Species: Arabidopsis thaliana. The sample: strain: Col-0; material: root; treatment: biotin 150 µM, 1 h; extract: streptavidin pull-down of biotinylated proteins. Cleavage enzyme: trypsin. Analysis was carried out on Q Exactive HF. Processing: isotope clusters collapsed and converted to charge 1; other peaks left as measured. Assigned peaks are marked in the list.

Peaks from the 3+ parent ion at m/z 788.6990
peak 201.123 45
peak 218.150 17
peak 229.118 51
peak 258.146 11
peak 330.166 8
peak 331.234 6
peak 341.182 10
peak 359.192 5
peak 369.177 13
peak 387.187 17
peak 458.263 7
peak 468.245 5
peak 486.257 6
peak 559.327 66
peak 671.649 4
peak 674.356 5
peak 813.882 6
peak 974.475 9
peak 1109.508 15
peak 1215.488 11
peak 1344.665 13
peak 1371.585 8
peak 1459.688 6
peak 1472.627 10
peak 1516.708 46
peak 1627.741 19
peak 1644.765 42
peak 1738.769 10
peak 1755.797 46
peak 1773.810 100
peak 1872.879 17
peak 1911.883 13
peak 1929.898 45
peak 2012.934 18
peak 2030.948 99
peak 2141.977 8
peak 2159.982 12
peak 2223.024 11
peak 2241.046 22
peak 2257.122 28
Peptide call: no reliable match
Neutral mass: 2363.075 Da